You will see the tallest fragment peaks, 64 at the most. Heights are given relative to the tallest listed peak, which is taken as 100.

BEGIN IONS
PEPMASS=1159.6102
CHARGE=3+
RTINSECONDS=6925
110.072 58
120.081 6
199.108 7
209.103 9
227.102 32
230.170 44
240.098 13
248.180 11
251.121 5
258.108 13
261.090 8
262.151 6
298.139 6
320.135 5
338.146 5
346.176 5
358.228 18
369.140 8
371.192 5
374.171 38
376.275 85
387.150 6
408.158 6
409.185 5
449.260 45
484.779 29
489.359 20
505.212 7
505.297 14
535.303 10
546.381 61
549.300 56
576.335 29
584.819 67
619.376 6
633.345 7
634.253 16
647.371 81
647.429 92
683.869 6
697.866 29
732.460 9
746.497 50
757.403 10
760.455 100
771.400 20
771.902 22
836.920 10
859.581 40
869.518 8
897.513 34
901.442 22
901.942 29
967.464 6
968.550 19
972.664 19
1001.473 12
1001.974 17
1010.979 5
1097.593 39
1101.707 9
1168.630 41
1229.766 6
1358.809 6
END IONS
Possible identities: {"(tmt)-QFAAIHAEAPEFMEMSVEQEILVTGIK(tmt)": "99%"}
PTMs: a TMT 6/10/11-plex tag on the N-terminus and a TMT 6/10/11-plex tag on K27 | Monoisotopic mass: 3475.8137 Da | Mass error: -1.4 ppm | Matched intensity: 96% | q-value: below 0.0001 | Precursor neutral mass: 3475.809 Da | Order taken from the database: M15-V17
Annotation: [(110.07, "imm(H)"), (120.08, "imm(F)"), (199.11, "PE-CO internal"), (209.10, "HA internal"), (227.10, "PE internal"), (230.17, "whole tag"), (240.10, "EQ-H2O internal"), (258.11, "EQ internal"), (261.09, "ME internal"), (298.14, "EAP internal"), (320.14, "HAE-H2O internal"), (338.15, "HAE internal"), (358.23, "b(1)+"), (369.14, "EQE-H2O internal"), (371.19, "QEI internal"), (374.17, "PEF internal"), (376.28, "y(1)+"), (387.15, "EQE internal"), (408.16, "EFM internal"), (409.19, "HAEA internal"), (449.26, "b(6)++"), (484.78, "b(7)++"), (489.36, "y(2)+"), (505.21, "PEFM internal"), (505.30, "b(2)+"), (546.38, "y(3)+"), (549.30, "b(8)++"), (576.34, "b(3)+"), (584.82, "b(9)++"), (619.38, "a(4)+"), (633.35, "b(10)++"), (634.25, "PEFME internal"), (647.37, "b(4)+"), (647.43, "y(4)+"), (697.87, "b(11)++"), (732.46, "a(5)+"), (746.50, "y(5)+"), (760.46, "b(5)+"), (771.40, "b(12)++"), (771.90, "b(12)++ M+1"), (836.92, "b(13)++"), (859.58, "y(6)+"), (869.52, "a(6)+"), (897.51, "b(6)+"), (901.44, "b(14)++"), (901.94, "b(14)++ M+1"), (968.55, "b(7)+"), (972.66, "y(7)+"), (1001.47, "b(16)-H2O++"), (1001.97, "b(16)-NH3++"), (1097.59, "b(8)+"), (1101.71, "y(8)+"), (1168.63, "b(9)+"), (1229.77, "y(9)+"), (1358.81, "y(10)+")]

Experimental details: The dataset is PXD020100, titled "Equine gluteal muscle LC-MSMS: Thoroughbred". Taxonomy: Equus caballus. The sample: strain: Thoroughbred; material: gluteus medius muscle; mixed groups: 5 RER-susceptible and 5 control horses in one TMT11 multiplex. Protease used: trypsin. The measurements were made on Q Exactive HF.